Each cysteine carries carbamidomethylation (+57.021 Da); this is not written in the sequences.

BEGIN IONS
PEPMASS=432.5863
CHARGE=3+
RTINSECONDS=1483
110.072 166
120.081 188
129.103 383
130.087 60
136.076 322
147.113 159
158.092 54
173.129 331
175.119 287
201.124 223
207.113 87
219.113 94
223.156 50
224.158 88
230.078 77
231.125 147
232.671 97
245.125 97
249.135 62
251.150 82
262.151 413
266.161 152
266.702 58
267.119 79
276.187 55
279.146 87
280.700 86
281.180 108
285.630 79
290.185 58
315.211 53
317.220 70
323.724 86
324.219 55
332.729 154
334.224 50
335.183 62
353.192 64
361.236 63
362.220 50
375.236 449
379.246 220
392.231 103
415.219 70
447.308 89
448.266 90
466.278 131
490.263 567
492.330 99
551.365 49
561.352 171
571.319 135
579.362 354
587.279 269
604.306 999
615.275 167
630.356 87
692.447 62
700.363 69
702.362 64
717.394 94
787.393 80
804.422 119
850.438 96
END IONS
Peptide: KHIISINDLSR, 99%
Formula: C56H98N18O17
Mass error: +1.0 ppm
Matched intensity: 61%
Bond coverage: 9 of 10
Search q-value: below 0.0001
From protein: Aspartate carbamoyltransferase catalytic subunit (pyrB, Q7MZ16)
Location: 8-18
Protein's organism: Photorhabdus laumondii
Observed mass: 1294.737 Da
Peak identities:
110.072	imm(H)
158.092	y1-NH3+
173.129	int IS-CO
175.119	y1+
201.124	int IS
223.156	int HI-CO
230.078	int ND
245.125	y2-NH3+
249.135	b2-NH3+
251.150	int HI
262.151	y2+
266.161	b2+
281.180	b5-H2O++
290.185	b5++
361.236	b3-H2O+
362.220	b3-NH3+
375.236	y3+
379.246	b3+
490.263	y4+
492.330	b4+
551.365	a5+
561.352	b5-H2O+
579.362	b5+
587.279	y5-NH3+
604.306	y5+
692.447	b6+
700.363	y6-NH3+
717.394	y6+
787.393	y7-NH3+
804.422	y7+

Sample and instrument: The biological material was derived from Photorhabdus laumondii. Protein cleavage by trypsin. The experiment used Q Exactive as its mass spectrometer.